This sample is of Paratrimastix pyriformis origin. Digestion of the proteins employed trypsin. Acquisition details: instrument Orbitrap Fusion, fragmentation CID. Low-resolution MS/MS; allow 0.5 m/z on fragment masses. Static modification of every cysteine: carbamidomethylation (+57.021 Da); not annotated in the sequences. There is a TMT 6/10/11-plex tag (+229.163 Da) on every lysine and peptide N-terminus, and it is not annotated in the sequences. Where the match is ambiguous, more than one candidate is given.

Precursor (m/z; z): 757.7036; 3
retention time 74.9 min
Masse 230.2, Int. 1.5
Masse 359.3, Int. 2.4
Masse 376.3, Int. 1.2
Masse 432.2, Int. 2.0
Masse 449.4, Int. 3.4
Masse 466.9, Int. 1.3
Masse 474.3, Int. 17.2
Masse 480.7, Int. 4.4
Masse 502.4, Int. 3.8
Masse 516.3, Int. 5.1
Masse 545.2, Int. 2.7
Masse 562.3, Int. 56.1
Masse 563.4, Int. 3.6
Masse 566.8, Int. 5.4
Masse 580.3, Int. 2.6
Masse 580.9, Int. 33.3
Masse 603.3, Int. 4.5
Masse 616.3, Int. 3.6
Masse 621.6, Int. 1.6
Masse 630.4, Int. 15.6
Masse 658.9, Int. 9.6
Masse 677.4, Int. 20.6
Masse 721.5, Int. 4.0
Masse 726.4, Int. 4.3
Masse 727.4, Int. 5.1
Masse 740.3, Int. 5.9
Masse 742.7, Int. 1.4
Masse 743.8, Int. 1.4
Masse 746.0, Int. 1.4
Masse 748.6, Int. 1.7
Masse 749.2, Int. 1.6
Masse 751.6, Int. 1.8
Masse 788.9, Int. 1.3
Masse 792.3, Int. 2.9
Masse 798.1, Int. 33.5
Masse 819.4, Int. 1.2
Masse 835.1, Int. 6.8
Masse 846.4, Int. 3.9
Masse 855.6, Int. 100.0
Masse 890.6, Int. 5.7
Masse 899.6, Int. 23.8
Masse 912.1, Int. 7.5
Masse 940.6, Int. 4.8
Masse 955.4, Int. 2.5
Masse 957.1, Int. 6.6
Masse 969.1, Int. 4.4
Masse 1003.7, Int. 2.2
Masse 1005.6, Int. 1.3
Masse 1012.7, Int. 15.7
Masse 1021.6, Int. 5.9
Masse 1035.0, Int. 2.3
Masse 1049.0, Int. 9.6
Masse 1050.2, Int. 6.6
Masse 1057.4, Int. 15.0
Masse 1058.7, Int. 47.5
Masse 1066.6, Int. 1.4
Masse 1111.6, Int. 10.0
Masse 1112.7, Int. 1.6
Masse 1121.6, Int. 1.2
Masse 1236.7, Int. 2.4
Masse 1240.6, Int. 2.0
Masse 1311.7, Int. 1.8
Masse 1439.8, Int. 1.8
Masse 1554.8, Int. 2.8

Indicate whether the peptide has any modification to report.
None.

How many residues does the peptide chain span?
16 residues.

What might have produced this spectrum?
EDEKAEVGYDDIGGCR
Est. probability: 99%

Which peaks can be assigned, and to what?
b11^2+ at 855.6 | y5 at 562.3 | b10^2+ at 798.1 | b6^2+ at 580.9 | y14^2+ at 899.6 | y6 at 677.4 | b2 at 474.3 | y9 at 1012.7 | b7^2+ at 630.4 | y10 at 1111.6 | b8^2+ at 658.9 | b15^2+ at 1049.0 | b12^2+ at 912.1 | y13^2+ at 835.1 | y15^2+ at 957.1 | b9^2+ at 740.3 | y14-18^2+ at 890.6 | b5^2+ at 516.3 | b13^2+ at 940.6 | b3 at 603.3 | b14^2+ at 969.1 | b4^2+ at 480.7 | b11-18^2+ at 846.4 | y5 M+1 at 563.4 | y4 at 449.4 | y7 at 792.3 | y8 at 955.4 | b1 at 359.3 | a5 at 1003.7 | y11 at 1240.6 | y4-17 at 432.2 | y10 M+1 at 1112.7

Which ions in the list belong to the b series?
b1, b2, b3, b4, b5, b6, b7, b8, b9, b10, b11, b12, b13, b14 and b15.

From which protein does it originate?
Cell division control protein 48 E (PAPYR_6990, A0ABQ8UE22), residues 261 to 276.